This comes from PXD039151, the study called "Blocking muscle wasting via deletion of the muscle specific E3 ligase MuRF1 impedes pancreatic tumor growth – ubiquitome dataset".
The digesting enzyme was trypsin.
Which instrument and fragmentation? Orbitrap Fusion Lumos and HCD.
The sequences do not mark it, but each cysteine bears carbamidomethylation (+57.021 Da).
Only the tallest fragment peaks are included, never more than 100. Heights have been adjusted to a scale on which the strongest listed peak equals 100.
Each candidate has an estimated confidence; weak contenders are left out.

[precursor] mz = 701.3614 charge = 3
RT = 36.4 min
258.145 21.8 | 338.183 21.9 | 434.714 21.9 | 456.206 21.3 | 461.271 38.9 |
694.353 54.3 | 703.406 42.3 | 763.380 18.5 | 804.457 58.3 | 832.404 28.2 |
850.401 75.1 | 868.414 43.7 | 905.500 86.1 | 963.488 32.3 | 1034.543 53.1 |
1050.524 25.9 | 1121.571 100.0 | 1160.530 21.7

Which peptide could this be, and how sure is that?
SIHEQVSSISETTK[GG]SVQK
Match confidence: 99%

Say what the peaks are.
1121.571: y9 | 905.500: y7 | 850.401: b8-H2O | 804.457: y6 | 694.353: b6 | 1034.543: y8 | 868.414: b8 | 703.406: y5 | 461.271: y4 | 963.488: b9-H2O | 1050.524: b10-H2O | 338.183: b3 | 434.714: b8 2+ | 258.145: y2-NH3 | 763.380: b7-H2O

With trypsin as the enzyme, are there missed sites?
No, none.

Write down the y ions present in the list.
y4, y5, y6, y7, y8 and y9.